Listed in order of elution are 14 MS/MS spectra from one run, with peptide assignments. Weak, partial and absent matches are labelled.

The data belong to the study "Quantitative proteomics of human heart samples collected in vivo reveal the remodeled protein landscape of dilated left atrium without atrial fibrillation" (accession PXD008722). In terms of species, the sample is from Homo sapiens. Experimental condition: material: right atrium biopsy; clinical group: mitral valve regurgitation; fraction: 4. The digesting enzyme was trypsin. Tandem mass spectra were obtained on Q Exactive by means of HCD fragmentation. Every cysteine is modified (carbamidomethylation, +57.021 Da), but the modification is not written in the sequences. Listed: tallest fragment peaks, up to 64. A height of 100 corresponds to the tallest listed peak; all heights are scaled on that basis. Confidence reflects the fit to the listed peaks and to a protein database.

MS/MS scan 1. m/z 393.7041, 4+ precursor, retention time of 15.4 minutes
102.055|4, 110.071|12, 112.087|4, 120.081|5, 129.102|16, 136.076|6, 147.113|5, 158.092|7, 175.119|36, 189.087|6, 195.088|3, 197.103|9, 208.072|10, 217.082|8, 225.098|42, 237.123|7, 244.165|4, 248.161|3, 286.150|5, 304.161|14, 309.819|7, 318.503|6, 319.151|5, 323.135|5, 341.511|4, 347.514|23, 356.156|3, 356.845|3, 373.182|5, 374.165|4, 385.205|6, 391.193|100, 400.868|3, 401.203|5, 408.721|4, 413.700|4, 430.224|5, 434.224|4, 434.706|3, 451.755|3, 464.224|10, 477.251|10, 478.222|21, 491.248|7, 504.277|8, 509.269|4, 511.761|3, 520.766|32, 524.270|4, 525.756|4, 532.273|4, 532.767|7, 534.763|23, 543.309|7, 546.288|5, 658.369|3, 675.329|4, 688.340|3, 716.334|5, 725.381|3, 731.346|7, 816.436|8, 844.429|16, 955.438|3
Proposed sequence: SHKW[+15.9949]DRELISER (prob. 70%)
Assignments: Imm-E (102.055); Imm-H (110.071); Imm-R-NH3 (112.087); y1-NH3 (158.092); y1 (175.119); int. SE-CO (189.087); a2 (197.103); int. SE (217.082); b2 (225.098); y2-H2O (286.150); y2 (304.161); b7+++ (319.151); b8+++ (356.845); y3-H2O (373.182); y3-NH3 (374.165); y3 (391.193); b6++ (413.700); y7++ (451.755); b7++ (478.222); y4 (504.277); y8++ (509.269); b8-H2O++ (525.756); b8++ (534.763); b7 (955.438)

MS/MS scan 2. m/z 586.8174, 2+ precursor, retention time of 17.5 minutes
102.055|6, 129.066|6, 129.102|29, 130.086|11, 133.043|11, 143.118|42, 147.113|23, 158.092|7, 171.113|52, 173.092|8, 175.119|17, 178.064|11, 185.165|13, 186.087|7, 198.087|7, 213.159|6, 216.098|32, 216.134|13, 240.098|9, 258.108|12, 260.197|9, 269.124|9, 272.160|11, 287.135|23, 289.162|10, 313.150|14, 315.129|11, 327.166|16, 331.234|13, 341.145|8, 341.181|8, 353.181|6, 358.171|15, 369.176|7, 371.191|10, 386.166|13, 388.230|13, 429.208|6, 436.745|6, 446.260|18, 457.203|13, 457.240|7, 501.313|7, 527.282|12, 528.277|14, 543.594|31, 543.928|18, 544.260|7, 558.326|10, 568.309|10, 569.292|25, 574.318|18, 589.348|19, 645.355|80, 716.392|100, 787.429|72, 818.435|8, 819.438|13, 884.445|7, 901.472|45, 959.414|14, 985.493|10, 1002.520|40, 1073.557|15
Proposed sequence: VATNAAAQN[+0.9840]AIK (prob. 98%)
Assignments: y1-H2O (129.102); y1-NH3 (130.086); a2 (143.118); y1 (147.113); int. NA-CO (158.092); b2 (171.113); int. AT (173.092); int. NA (186.087); int. TN-H2O (198.087); int. TN (216.098); y2 (260.197); int. ATN-H2O (269.124); b3 (272.160); int. ATN (287.135); int. AQN[+0.9840] (315.129); y3 (331.234); int. ATNA (358.171); b4-NH3 (369.176); int. AAQN[+0.9840] (386.166); y4 (446.260); b5 (457.240); b6 (528.277); y5 (574.318); y6 (645.355); y7 (716.392); y8 (787.429); y9-NH3 (884.445); y9 (901.472); y10-NH3 (985.493); y10 (1002.520); y11 (1073.557)

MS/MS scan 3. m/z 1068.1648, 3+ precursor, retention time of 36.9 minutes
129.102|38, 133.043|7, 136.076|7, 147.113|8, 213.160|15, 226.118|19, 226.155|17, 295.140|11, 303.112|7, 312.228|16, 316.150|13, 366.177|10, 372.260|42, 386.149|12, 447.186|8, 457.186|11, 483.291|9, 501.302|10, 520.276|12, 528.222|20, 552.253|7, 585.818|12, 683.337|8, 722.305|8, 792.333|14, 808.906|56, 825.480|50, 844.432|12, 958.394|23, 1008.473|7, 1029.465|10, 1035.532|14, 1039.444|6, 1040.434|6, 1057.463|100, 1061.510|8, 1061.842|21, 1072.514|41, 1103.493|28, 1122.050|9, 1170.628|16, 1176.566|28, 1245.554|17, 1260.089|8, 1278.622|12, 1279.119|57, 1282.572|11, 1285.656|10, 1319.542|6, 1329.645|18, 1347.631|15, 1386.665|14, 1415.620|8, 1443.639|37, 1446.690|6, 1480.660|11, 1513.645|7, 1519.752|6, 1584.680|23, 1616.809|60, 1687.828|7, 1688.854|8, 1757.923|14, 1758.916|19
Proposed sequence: KLYDYCDVPQCAAPSFDCGKPQVEPKK at M+2 (prob. 99%)
Assignments: y1-H2O (129.102); Imm-C(cam) (133.043); Imm-Y (136.076); y1 (147.113); int. PQ (226.118); int. KP (226.155); int. CAA (303.112); y3 (372.260); int. PQC (386.149); int. PSFD (447.186); int. PQCA (457.186); y4-H2O (483.291); y4 (501.302); b4 (520.276); int. PQCAA (528.222); y10++ (585.818); b5 (683.337); y14++ (808.906); y7 (825.480); y15++ (844.432); b7 (958.394); a8 (1029.465); b8-NH3 (1040.434); b8 (1057.463); y19++ (1072.514); y20++ (1122.050); y10 (1170.628); b10 (1282.572); y11 (1285.656); b12 (1513.645); y13 (1519.752); b13 (1584.680); y14 (1616.809)

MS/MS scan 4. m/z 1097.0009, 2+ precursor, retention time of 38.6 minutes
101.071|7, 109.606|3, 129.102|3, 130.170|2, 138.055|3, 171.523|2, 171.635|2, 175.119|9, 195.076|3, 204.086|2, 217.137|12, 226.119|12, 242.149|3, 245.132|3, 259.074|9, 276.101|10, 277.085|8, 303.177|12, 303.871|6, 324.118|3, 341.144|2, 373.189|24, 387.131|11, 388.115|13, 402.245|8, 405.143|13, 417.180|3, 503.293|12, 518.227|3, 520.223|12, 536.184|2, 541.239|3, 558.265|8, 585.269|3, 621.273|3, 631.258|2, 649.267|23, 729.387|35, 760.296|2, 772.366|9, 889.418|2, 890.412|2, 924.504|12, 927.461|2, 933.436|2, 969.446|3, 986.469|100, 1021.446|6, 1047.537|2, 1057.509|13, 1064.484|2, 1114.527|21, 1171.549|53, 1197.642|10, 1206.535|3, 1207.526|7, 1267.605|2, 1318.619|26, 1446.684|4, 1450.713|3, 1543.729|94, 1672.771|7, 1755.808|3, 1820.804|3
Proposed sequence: MIQM[+15.9949]EPQFGGAPCPETVQR at M+1 (prob. 99%)
Assignments: Imm-Q (101.071); y1 (175.119); a2 (217.137); int. PQ (226.119); int. IQ (242.149); b2 (245.132); int. M[+15.9949]E-H2O (259.074); int. QM[+15.9949] (276.101); int. M[+15.9949]E (277.085); y2 (303.177); b3 (373.189); int. CPE (387.131); y3 (402.245); int. QM[+15.9949]E (405.143); y4 (503.293); int. IQM[+15.9949]E (518.227); b4 (520.223); int. PQFGGA (558.265); b5-CH4SO (585.269); a5 (621.273); b5-H2O (631.258); b5 (649.267); y6 (729.387); y14++ (772.366); y7 (889.418); y8-NH3 (969.446); y8 (986.469); b8 (1021.446); y9 (1057.509); y10 (1114.527); y11 (1171.549); b11 (1206.535); y12 (1318.619); y13 (1446.684); y14 (1543.729); y15 (1672.771); y16-CH4SO (1755.808)

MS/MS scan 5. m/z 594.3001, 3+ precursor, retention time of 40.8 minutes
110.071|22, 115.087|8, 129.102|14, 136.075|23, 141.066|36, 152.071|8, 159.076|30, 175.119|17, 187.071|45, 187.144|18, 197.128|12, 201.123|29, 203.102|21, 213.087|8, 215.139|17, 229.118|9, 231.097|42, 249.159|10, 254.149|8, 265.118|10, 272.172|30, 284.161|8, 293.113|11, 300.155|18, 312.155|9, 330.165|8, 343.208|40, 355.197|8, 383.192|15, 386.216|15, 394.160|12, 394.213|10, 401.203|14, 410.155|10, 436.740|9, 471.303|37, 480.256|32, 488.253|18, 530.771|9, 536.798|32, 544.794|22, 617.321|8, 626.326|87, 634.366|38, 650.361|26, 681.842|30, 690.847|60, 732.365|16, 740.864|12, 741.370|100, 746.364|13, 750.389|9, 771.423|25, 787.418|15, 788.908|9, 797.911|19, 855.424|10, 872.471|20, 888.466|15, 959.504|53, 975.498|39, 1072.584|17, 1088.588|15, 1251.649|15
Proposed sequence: ADLTEYLSTH[+15.9949]YKAPR (prob. 40%)
Assignments: Imm-H (110.071); Imm-Y (136.075); a2 (159.076); y1 (175.119); b2 (187.071); int. LT-CO (187.144); int. LT-H2O (197.128); int. LS (201.123); int. TE-CO (203.102); int. TE-H2O (213.087); int. LT (215.139); int. DL (229.118); int. TE (231.097); int. EY-CO (265.118); y2 (272.172); int. EY (293.113); b3 (300.155); int. DLT-H2O (312.155); int. DLT (330.165); y3 (343.208); b4-H2O (383.192); int. TEY (394.160); y6++ (394.213); b4 (401.203); y4 (471.303); y8++ (488.253); y9++ (544.794); y10-H2O++ (617.321); y10++ (626.326); y5 (634.366); y11-H2O++ (681.842); y11++ (690.847); y12-H2O++ (732.365); y12++ (741.370); b13-H2O++ (746.364); y6 (787.418); y13-H2O++ (788.908); y13++ (797.911); y14++ (855.424); y7 (888.466); y8 (975.498); y9 (1088.588); y10 (1251.649)

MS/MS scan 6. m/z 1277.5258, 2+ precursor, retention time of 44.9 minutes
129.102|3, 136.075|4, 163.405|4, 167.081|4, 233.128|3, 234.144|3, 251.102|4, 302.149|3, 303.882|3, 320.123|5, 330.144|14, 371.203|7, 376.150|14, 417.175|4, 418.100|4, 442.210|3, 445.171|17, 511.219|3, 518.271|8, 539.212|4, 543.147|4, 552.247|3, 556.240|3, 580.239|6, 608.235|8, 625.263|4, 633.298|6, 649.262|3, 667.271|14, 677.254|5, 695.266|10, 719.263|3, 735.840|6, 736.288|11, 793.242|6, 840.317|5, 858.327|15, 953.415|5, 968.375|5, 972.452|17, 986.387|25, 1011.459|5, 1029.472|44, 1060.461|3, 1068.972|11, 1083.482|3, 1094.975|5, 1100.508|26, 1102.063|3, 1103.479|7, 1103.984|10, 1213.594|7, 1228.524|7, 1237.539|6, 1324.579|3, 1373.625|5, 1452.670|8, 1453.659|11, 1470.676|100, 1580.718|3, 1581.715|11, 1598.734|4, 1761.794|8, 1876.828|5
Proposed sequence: SYS[+79.9663]PYDYQPCLAGPNQDFHSK (prob. 99%)
Assignments: y1-H2O (129.102); Imm-Y (136.075); y2 (234.144); b2 (251.102); b3-H3PO4 (320.123); y3 (371.203); int. PYD (376.150); b4-H3PO4 (417.175); b3 (418.100); int. PCLA (442.210); y4 (518.271); int. PYDY (539.212); int. S[+79.9663]PYD (543.147); b5-H3PO4 (580.239); y5 (633.298); int. PYDYQ (667.271); b6-H3PO4 (695.266); y13++ (735.840); b6 (793.242); b7-H3PO4 (858.327); y8 (972.452); b8-H3PO4 (986.387); y9-H2O (1011.459); y9 (1029.472); y18-NH3++ (1060.461); y18++ (1068.972); y10-NH3 (1083.482); y10 (1100.508); y19-H3PO4++ (1103.479); y19-H3PO4++ 13C (1103.984); y11 (1213.594); prec-H3PO4++ (1228.524); y12 (1373.625); y13-H2O (1452.670); y13-NH3 (1453.659); y13 (1470.676); y14-H2O (1580.718); y14-NH3 (1581.715); y14 (1598.734); y15 (1761.794); y16 (1876.828)

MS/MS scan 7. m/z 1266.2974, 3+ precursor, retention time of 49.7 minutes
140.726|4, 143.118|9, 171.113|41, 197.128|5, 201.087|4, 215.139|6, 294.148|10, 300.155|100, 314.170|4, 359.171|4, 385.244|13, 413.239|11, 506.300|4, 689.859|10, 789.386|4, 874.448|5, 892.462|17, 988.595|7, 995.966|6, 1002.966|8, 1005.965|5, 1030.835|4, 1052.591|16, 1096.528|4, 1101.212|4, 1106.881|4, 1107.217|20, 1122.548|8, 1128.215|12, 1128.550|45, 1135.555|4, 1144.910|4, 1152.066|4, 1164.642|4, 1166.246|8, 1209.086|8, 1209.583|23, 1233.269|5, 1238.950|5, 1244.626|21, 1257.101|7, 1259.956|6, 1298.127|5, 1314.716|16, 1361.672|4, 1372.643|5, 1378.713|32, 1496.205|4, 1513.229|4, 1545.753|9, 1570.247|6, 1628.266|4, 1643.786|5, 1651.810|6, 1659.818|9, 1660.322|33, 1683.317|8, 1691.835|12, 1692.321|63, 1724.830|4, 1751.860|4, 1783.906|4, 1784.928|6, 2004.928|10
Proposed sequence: VAEIPFNSTN[+0.9840]KYQLSIHETEDPNDNRYLLVM[+15.9949]K at M+1 (prob. 55%); VAEIPFNSTNKYQ[+0.9840]LSIHETEDPNDNRYLLVM[+15.9949]K at M+1 (prob. 30%)
Assignments, assuming the first: a2 (143.118); b2 (171.113); int. AE (201.087); y2 (294.148); b3 (300.155); int. AEI (314.170); int. PFN (359.171); a4 (385.244); b4 (413.239); y4 (506.300); y11++ (689.859); y8-CH4SO (988.595); y8 (1052.591); b20++ (1152.066); y29+++ (1166.246); b21++ (1209.583); prec-CH4SO+++ (1244.626); prec-H2O+++ (1259.956); y11-CH4SO (1314.716); y22++ (1361.672); b24++ (1372.643); y11 (1378.713); y25++ (1513.229); y26++ (1570.247); y27++ (1643.786); y28-CH4SO++ (1660.322); y28-H2O++ (1683.317); y28++ (1692.321); b30++ (1751.860)

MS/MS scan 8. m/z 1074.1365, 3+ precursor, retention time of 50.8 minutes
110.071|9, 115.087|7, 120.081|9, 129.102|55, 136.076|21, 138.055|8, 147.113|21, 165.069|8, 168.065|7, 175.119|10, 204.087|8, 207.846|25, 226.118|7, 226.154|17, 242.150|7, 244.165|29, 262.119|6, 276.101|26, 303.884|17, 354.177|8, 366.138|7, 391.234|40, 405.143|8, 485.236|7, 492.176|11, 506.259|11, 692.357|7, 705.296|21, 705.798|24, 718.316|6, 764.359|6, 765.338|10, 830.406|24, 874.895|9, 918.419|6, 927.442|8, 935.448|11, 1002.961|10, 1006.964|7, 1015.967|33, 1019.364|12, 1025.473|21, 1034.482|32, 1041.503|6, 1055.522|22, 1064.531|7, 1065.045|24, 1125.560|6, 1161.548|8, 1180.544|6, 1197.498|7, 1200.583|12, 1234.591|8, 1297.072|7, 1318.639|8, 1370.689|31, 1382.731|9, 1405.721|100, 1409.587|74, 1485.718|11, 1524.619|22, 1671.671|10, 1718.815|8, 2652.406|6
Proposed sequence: M[+15.9949]QESPKLPQQSYNFDPDTCDESVDPFK at M+2 (prob. 95%)
Assignments: Imm-F (120.081); y1-H2O (129.102); Imm-Y (136.076); y1 (147.113); b2 (276.101); int. PQQ (354.177); y3 (391.234); b3 (405.143); b4 (492.176); y4 (506.259); y6 (692.357); y12++ (705.296); y12++ 13C (705.798); int. PQQSYN (718.316); b7 (830.406); y8-H2O (918.419); b9 (1055.522); y10 (1197.498); y12 (1409.587); y13 (1524.619); y14 (1671.671)

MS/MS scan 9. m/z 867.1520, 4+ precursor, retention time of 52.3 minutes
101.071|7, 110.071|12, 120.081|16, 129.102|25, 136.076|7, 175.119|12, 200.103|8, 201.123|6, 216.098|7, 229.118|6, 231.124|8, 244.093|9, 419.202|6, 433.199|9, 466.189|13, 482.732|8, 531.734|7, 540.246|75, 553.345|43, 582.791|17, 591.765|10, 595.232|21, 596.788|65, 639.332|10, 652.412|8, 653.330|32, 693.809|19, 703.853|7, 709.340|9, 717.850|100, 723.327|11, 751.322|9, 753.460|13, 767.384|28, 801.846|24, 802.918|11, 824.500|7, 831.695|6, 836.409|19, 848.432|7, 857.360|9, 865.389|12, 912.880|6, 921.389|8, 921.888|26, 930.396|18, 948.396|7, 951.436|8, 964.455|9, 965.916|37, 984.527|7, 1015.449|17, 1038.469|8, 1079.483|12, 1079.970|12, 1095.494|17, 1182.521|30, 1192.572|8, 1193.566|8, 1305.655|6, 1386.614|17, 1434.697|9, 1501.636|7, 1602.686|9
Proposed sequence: NENVDRHVDLLEVAQETDGFSGSDLKEMCR at M+2 (prob. 99%)
Assignments: Imm-Q (101.071); Imm-H (110.071); Imm-F (120.081); y1 (175.119); int. AQ (200.103); int. DL-CO (201.123); a2 (216.098); int. DL (229.118); b2 (244.093); b7++ (433.199); y3 (466.189); b8++ (482.732); b9-NH3++ (531.734); b9++ (540.246); y10++ (591.765); y4 (595.232); b10++ (596.788); b11++ (653.330); y12++ (693.809); b12-NH3++ (709.340); b12++ (717.850); y5 (723.327); y13++ (751.322); b13++ (767.384); y14++ (801.846); y6 (836.409); y15-H2O++ (857.360); b7 (865.389); y16-H2O++ (921.389); y16-NH3++ (921.888); y16++ (930.396); y7 (951.436); b8 (964.455); y17++ (965.916); y18++ (1015.449); y8 (1038.469); b9 (1079.483); y19++ (1079.970); y9 (1095.494); y10 (1182.521); b10 (1192.572); b10 13C (1193.566); b11 (1305.655); y12 (1386.614); b12 (1434.697); y13 (1501.636); y14 (1602.686)

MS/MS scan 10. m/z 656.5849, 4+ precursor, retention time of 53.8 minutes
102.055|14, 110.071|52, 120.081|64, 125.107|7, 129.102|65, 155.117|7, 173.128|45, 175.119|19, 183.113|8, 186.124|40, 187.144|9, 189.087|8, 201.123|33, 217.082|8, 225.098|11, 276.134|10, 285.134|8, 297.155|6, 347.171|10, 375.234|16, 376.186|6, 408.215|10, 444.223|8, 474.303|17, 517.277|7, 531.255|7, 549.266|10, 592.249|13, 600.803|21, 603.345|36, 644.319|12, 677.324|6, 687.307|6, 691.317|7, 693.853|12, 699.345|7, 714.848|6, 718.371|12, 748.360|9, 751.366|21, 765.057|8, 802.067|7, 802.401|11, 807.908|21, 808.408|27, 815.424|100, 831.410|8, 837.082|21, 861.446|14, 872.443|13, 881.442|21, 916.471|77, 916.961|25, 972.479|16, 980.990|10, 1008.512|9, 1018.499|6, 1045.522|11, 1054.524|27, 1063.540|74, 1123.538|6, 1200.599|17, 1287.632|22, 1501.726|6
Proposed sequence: LSEGKFQAFLDVSHFTPDEVTVR at M+1 (prob. 99%)
Assignments: Imm-E (102.055); Imm-H (110.071); Imm-F (120.081); a2 (173.128); y1 (175.119); b2-H2O (183.113); int. GK (186.124); int. SE-CO (189.087); b2 (201.123); int. SE (217.082); int. SH (225.098); int. FQ (276.134); int. HF (285.134); int. FQA (347.171); y3 (375.234); int. FLD (376.186); y7++ (408.215); y4 (474.303); y10++ (600.803); y5 (603.345); y11++ (644.319); y12++ (693.853); y6 (718.371); y13++ (751.366); y20+++ (765.057); y14++ (807.908); y14++ 13C (808.408); y7 (815.424); y22+++ (837.082); b8 (861.446); y15-H2O++ (872.443); y15++ (881.442); y8 (916.471); y16++ (916.961); y17-NH3++ (972.479); y17++ (980.990); b9 (1008.512); y9-H2O (1045.522); y18++ (1054.524); y9 (1063.540); y10 (1200.599); y11 (1287.632); y13 (1501.726)

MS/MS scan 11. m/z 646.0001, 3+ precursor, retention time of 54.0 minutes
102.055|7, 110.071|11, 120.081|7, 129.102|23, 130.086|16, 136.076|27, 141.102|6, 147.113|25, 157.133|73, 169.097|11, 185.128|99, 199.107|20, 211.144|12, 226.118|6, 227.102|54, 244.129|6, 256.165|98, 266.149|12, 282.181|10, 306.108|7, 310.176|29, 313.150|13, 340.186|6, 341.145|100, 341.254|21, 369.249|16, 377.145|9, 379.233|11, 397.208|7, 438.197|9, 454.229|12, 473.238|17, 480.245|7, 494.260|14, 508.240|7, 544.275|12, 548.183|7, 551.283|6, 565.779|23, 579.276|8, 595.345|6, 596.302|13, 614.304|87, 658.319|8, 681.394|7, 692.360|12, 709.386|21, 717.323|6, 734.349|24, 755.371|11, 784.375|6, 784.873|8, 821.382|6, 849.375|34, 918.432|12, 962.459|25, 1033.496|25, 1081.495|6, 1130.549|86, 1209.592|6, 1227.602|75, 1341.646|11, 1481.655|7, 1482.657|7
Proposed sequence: LAALPENPPAIDW[+3.9949]AYYK (prob. 90%)
Assignments: Imm-E (102.055); y1-H2O (129.102); y1-NH3 (130.086); Imm-Y (136.076); int. PA-CO (141.102); y1 (147.113); a2 (157.133); int. PA (169.097); b2 (185.128); int. PE-CO (199.107); int. LP (211.144); int. PE (227.102); b3 (256.165); int. PPA (266.149); int. ALP (282.181); int. DW[+3.9949] (306.108); y2 (310.176); int. LPE (340.186); int. PEN (341.145); a4 (341.254); b4 (369.249); int. DW[+3.9949]A (377.145); int. PPAI (379.233); int. PAID (397.208); int. PENP (438.197); int. LPEN (454.229); y3 (473.238); int. PPAID (494.260); y4 (544.275); y9++ (565.779); b6 (595.345); y10++ (614.304); int. PAIDW[+3.9949]A (658.319); a7 (681.394); b7-NH3 (692.360); b7 (709.386); y5-NH3 (717.323); y5 (734.349); y13++ (784.375); y13++ 13C (784.873); y6 (849.375); y7 (962.459); y8 (1033.496); y9 (1130.549); y10-H2O (1209.592); y10 (1227.602); y11 (1341.646)

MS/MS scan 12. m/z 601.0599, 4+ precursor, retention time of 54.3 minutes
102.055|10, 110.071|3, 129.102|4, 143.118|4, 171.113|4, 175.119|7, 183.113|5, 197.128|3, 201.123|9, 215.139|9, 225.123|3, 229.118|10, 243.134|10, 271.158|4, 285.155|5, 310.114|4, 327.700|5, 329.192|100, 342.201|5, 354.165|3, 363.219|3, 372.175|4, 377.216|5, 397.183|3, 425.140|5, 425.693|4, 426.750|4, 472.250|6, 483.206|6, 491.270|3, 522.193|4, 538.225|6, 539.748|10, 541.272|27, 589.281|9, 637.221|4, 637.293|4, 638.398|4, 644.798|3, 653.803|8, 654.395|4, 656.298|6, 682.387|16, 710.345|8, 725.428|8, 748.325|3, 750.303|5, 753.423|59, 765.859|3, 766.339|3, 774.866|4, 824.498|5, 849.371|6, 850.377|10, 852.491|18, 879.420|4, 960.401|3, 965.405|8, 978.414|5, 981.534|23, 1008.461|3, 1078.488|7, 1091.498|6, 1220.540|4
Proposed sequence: DVRTPLAVELEVLDGHDPDPGR at M+1 (prob. 99%)
Assignments: Imm-E (102.055); Imm-H (110.071); int. AV-CO (143.118); int. AV (171.113); y1 (175.119); int. VE-CO (201.123); int. EL-CO (215.139); int. EL-H2O (225.123); int. VE (229.118); int. EL (243.134); b5++ (285.155); int. DGH (310.114); y3 (329.192); int. VEL (342.201); int. ELE-H2O (354.165); int. ELE (372.175); b7++ (377.216); y7++ (397.183); int. DGHD (425.140); y8++ (425.693); b8++ (426.750); b4 (472.250); y9++ (483.206); b9++ (491.270); y10++ (539.748); y5 (541.272); y11++ (589.281); y12-H2O++ (644.798); y12++ (653.803); a6 (654.395); y6 (656.298); b6 (682.387); y13++ (710.345); a7 (725.428); b7 (753.423); y14-H2O++ (765.859); y14++ (774.866); a8 (824.498); y8 (850.377); b8 (852.491); y9 (965.405); b9 (981.534); y10 (1078.488)

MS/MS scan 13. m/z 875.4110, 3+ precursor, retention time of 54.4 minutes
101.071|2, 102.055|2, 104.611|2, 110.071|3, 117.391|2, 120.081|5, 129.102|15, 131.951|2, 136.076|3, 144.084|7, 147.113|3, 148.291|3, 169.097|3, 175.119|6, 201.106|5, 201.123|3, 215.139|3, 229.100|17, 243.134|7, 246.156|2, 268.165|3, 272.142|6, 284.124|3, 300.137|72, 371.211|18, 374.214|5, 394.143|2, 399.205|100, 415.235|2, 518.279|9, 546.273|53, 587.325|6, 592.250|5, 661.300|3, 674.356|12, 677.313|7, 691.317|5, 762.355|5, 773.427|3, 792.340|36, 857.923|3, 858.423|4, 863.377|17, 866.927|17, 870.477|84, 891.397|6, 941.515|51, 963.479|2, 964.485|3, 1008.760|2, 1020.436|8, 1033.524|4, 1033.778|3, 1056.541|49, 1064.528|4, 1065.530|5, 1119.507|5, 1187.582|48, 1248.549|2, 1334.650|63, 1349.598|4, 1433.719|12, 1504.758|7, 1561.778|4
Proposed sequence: KKM[+15.9949]DADLSQLQTEVEEAVQECR at M+1 (prob. 35%); KKM[+15.9949]DADLSQ[+0.9840]LQTEVEEAVQECR (prob. 25%); KKM[+15.9949]DADLSQLQ[+0.9840]TEVEEAVQECR (prob. 25%)
Assignments, assuming the first: Imm-Q (101.071); Imm-E (102.055); b2++ (129.102); y1 (175.119); y4 (592.250); y5 (691.317); y6 (762.355); b15-H2O++ (857.923); b15-H2O++ 13C (858.423); b15++ (866.927); y7 (891.397); y8 (1020.436); y9 (1119.507); y10 (1248.549); y11 (1349.598)

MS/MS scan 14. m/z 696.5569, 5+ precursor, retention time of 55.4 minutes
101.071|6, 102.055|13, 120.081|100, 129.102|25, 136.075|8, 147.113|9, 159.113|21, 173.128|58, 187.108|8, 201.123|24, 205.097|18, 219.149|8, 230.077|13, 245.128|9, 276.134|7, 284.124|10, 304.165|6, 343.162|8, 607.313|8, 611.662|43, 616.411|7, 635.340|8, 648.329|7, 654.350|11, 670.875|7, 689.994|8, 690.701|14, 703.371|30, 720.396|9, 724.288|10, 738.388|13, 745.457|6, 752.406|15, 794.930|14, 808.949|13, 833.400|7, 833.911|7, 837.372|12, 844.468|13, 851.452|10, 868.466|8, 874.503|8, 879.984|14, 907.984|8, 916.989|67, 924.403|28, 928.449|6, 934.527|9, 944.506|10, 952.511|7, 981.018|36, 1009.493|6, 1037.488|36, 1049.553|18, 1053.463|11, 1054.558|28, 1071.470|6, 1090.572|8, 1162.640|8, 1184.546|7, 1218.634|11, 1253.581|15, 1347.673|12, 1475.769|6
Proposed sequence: TVIGDHGDELFSVFGAPFLKEGASEEEIRLSK at M+1 (prob. 99%)
Assignments: Imm-E (102.055); Imm-F (120.081); y1-H2O (129.102); y1 (147.113); int. SV-CO (159.113); a2 (173.128); int. SV (187.108); b2 (201.123); int. FG (205.097); int. PF (245.128); int. FGA (276.134); int. VFG (304.165); y16+++ (611.662); y5 (616.411); y17+++ (635.340); y18+++ (654.350); y19+++ (703.371); y13++ (738.388); y6 (745.457); y14++ (794.930); y15++ (868.466); y7 (874.503); y16-H2O++ (907.984); y16++ (916.989); b9 (924.403); y17++ (952.511); y18++ (981.018); a10 (1009.493); b10 (1037.488); y19++ (1054.558); y9 (1090.572); b11 (1184.546); y11 (1218.634); b12-H2O (1253.581); y12 (1347.673); y13 (1475.769)